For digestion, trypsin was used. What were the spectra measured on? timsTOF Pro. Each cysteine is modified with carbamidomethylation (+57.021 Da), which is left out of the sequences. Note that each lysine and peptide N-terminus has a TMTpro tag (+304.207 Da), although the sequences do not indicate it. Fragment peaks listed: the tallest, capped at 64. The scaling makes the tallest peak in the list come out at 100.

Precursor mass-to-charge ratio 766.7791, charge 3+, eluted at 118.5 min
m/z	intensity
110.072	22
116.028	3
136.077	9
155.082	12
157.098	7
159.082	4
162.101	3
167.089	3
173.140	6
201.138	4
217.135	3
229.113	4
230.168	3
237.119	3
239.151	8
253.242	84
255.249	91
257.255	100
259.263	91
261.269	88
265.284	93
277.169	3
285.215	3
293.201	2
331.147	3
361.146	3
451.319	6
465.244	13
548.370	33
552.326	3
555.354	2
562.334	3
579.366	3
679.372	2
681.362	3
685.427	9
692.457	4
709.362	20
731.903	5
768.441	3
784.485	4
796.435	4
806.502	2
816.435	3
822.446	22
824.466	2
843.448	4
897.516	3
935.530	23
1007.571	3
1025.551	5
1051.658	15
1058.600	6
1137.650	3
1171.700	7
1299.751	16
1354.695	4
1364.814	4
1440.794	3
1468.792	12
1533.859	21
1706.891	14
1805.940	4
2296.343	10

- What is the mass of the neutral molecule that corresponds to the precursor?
  Evaluating 3 × (m/z − 1.00728) gives 2297.315 Da.

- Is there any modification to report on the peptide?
  Modifications to report: none.

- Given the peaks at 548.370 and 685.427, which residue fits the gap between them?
  Delta = 137.057; match: histidine (H) (residue mass 137.059).

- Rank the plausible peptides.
  CPFILPSQPGLVHPK
Confidence: 99%

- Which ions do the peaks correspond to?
  y2	548.37
b5	935.53
b4	822.45
Imm-H	110.07
b3	709.36
y7	1051.66
b1	465.24
y3	685.43
y1	451.32
a3	681.36

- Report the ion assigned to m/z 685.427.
  The ion observed at m/z 685.427 is y3. It represents the last 3 residues (HPK), charge 1+.